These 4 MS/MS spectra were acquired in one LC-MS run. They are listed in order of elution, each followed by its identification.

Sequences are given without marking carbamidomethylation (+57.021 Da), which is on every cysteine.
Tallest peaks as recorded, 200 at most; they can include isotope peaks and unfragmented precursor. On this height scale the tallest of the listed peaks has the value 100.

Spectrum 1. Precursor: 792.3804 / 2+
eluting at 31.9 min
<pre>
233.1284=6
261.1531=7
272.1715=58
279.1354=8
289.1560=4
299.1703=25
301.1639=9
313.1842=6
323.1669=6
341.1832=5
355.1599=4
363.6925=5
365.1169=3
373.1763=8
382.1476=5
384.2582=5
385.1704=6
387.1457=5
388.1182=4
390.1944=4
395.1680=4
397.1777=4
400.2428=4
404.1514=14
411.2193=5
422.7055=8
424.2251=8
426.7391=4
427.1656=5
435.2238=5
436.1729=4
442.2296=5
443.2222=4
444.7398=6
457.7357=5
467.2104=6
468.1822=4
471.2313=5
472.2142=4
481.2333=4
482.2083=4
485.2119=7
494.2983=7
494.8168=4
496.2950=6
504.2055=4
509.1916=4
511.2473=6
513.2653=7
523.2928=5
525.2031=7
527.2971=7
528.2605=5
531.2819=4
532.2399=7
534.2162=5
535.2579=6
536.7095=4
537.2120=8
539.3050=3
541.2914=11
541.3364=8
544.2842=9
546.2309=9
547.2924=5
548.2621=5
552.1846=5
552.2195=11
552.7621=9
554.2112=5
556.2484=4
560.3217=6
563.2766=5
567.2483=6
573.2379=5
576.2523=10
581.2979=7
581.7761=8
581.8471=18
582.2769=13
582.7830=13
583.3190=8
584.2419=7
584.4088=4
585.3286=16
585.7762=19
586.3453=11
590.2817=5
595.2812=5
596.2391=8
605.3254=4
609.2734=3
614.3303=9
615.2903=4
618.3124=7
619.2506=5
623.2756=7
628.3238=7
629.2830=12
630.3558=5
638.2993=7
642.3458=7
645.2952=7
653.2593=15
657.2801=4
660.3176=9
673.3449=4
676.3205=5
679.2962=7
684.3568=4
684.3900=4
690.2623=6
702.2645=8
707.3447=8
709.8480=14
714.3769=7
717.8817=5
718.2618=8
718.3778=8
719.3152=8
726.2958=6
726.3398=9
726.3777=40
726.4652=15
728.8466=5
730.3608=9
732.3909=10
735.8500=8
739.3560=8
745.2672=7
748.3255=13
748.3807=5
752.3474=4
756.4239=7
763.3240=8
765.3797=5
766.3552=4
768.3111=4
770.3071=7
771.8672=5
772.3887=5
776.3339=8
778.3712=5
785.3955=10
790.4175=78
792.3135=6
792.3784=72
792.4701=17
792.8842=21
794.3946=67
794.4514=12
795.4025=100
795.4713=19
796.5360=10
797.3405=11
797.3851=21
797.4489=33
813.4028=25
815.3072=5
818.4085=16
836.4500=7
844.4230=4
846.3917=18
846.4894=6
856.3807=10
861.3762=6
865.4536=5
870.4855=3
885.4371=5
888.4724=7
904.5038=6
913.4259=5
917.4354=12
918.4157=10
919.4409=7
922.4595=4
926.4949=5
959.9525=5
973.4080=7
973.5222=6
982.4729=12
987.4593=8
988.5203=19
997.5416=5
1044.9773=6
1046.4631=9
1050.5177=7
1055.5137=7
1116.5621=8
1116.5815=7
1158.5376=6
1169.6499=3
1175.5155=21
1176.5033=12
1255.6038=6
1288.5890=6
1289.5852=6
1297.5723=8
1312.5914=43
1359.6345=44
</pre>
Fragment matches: y(2) +PR at 272.1715, y(5) +LND at 614.3303, y(7) +GF at 818.4085, y(9) +GI at 988.5203, y(10) +Q at 1116.5815, b(4) at 468.1822, b(5) +Q at 596.2391, b(6) +G at 653.2593, b(7) +I at 766.3552, b(12) at 1312.5914, y(8)-NH3^2 at 457.7357, y(11)-H2O^2 at 618.3124, b(7)-H2O at 748.3255, b(11)-H2O^2 at 590.2817, parent^2 at 792.3784, parent^2 iso1 at 792.8842
Candidate: SNEHQGIGFLNDPR [probable, 90%]
Cleavages seen: 6 of 13 | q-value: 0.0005 | Taxon: Arabidopsis thaliana

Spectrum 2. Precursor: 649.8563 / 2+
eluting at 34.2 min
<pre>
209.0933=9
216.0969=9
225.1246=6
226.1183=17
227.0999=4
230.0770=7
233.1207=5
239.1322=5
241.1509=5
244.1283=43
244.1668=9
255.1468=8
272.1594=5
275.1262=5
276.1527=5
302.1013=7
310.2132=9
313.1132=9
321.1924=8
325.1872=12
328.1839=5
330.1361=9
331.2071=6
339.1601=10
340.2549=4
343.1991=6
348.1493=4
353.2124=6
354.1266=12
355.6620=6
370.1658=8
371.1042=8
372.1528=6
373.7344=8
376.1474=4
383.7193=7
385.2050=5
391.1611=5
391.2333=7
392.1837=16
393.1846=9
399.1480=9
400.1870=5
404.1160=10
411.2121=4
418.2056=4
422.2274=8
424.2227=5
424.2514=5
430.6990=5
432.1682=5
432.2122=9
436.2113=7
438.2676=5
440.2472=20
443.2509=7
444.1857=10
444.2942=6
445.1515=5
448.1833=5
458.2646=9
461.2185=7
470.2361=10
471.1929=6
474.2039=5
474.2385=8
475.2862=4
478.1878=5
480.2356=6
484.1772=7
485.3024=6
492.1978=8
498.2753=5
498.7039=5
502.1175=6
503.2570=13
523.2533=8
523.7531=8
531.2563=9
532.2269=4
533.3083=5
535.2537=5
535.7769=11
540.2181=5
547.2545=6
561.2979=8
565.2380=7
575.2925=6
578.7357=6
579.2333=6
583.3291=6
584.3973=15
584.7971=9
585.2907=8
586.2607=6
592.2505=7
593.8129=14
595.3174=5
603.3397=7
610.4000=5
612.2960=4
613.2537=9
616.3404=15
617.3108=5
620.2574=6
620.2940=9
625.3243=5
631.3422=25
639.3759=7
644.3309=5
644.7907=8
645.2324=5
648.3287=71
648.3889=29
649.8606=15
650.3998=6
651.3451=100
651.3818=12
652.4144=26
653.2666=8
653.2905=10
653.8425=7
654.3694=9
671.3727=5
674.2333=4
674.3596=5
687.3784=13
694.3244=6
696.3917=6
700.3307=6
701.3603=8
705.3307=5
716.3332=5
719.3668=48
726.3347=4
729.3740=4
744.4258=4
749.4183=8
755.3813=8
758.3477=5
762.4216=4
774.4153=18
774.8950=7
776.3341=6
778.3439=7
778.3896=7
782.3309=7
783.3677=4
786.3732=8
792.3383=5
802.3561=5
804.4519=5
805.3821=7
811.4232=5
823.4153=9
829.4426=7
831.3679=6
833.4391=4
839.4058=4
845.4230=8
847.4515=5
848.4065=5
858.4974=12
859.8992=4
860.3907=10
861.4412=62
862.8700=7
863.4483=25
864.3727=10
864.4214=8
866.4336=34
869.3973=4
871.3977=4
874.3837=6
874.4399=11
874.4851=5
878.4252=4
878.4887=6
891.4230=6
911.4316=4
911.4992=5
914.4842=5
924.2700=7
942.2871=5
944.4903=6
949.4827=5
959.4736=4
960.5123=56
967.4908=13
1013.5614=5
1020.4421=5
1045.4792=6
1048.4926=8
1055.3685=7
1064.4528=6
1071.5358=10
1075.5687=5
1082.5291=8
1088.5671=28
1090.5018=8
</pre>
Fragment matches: y(4) at 503.2570, y(5) +L at 616.3404, y(6) +A at 687.3784, y(7) +S at 774.4153, y(8) +S at 861.4412, y(9) +V at 960.5123, y(10) +Q at 1088.5671, b(4) at 438.2676, y(10)-NH3 at 1071.5358, y(11)-NH3^2 at 584.7971, b(3)-H2O at 321.1924, parent^2 at 649.8606, internal SAL at 272.1594, internal PQV at 325.1872, internal ALEA at 385.2050
Candidate: IPQVSSALEAQR [confident, 99%]
Cleavages seen: 7 of 11 | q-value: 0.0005

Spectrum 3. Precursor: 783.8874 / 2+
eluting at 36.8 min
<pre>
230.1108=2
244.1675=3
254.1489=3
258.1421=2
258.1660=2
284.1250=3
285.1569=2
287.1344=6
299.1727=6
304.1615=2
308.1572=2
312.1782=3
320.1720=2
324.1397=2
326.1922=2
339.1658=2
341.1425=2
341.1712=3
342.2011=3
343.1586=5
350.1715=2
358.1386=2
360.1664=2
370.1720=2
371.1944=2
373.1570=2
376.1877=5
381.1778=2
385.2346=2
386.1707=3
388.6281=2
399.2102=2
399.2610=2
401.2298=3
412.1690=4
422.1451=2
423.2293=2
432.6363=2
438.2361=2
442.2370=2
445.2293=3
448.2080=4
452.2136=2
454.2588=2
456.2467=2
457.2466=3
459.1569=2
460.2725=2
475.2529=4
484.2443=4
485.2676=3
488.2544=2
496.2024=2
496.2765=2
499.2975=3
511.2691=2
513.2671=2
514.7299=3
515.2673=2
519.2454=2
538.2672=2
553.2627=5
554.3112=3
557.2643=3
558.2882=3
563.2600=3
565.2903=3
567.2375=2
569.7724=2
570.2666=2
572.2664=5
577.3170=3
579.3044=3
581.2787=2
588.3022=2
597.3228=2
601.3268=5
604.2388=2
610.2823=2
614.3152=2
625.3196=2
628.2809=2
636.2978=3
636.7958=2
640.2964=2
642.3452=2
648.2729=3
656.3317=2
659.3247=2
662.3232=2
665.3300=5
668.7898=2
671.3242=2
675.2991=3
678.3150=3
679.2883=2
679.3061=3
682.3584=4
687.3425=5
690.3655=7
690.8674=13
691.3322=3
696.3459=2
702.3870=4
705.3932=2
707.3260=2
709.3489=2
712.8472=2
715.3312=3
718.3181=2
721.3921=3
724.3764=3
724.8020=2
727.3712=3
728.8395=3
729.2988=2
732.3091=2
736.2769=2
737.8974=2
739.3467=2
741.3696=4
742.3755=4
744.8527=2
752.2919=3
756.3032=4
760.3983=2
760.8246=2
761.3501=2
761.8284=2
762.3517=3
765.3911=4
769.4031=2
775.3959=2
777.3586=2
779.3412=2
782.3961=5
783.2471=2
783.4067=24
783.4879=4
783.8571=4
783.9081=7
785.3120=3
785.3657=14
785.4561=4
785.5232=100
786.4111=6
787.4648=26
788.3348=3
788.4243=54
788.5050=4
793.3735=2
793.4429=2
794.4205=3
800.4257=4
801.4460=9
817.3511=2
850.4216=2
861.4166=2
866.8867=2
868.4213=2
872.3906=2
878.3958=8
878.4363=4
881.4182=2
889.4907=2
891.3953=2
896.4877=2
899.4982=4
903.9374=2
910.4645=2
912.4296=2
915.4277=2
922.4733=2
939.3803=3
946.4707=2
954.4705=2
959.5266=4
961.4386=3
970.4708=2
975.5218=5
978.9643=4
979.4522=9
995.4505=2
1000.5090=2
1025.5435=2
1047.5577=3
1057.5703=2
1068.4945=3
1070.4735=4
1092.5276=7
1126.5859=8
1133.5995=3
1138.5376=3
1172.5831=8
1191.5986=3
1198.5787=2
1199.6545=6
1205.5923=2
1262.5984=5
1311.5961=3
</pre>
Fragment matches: y(4) at 519.2454, y(6) +TS at 707.3260, y(8) +GN at 878.3958, y(9) +T at 979.4522, y(10) +L at 1092.5276, y(11) +V at 1191.5986, b(3) +EVF at 376.1877, b(4) +V at 475.2529, y(9)-H2O at 961.4386, b(4)-H2O at 457.2466
Candidate: EVFVLTGNTSSEQR [probable, 90%]
Cleavages seen: 6 of 13 | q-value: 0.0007

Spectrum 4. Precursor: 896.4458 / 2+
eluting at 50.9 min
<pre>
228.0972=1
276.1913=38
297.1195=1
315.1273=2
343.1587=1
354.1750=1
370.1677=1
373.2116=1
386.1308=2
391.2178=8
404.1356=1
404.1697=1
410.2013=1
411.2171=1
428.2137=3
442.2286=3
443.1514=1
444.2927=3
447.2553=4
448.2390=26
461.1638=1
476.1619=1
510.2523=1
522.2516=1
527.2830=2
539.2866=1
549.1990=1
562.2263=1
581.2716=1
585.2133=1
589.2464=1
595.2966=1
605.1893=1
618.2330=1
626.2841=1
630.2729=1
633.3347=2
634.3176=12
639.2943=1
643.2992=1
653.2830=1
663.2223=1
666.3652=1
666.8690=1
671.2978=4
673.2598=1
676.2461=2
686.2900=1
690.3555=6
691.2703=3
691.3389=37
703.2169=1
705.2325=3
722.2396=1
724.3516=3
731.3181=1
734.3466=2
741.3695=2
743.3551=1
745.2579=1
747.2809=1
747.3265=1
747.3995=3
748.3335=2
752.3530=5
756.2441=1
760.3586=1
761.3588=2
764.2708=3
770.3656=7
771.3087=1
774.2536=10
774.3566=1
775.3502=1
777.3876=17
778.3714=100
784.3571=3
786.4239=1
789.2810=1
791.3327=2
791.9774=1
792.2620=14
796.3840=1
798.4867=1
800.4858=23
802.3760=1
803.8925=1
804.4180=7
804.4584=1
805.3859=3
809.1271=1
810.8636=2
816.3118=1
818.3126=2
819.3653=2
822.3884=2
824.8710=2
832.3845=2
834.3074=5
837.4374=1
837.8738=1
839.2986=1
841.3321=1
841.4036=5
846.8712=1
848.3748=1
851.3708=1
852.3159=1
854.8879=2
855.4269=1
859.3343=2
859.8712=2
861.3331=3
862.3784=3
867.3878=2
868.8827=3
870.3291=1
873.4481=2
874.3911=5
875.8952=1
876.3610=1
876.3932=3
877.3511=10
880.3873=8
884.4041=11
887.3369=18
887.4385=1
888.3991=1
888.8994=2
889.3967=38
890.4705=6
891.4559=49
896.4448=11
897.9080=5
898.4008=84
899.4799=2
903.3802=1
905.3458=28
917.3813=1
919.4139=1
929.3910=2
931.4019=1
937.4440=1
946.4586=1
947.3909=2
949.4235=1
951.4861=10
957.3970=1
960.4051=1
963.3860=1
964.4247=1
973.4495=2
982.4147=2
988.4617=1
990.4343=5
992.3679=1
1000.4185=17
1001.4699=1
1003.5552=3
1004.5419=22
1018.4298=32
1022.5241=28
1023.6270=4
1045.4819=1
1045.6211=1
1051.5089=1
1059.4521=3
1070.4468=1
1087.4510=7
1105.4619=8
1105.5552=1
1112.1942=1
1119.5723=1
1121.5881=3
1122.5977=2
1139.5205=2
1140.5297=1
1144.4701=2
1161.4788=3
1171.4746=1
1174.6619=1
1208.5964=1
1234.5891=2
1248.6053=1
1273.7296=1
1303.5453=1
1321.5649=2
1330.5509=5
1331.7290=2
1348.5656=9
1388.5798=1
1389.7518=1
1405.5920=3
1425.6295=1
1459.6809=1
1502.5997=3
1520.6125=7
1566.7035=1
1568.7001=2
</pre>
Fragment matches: y(4) at 444.2927, y(7) +STD at 747.3995, y(8) +G at 804.4180, y(9) +F at 951.4861, y(10) +A at 1022.5241, y(11) +V at 1121.5881, y(13) +PL at 1331.7290, y(13)^2 at 666.3652, b(5) at 404.1356, b(6) +G at 461.1638, b(8) +PL at 671.2978, b(9) +V at 770.3656, b(10) +A at 841.4036, b(11) +F at 988.4617, b(5)-H2O at 386.1308, b(6)-H2O at 443.1514, b(8)-H2O at 653.2830, b(9)-H2O at 752.3530, a(8) at 643.2992, parent-H2O^2 at 887.4385, parent^2 at 896.4448, y(13)^2 iso1 at 666.8690, y(11) iso1 at 1122.5977
Candidate: SSGGDGPLVAFGSTDGVIR [probable, 90%]
Cleavages seen: 8 of 18 | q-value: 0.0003

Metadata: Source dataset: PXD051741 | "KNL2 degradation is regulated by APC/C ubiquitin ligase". Sample: Arabidopsis thaliana. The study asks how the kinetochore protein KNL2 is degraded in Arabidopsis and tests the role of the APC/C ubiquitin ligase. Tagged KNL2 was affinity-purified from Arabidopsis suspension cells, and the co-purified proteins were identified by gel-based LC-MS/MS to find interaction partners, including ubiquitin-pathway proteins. Recorded for this sample: extract: IgG bead affinity purification, in-gel tryptic digest. The sample was digested using trypsin. Spectra from maXis.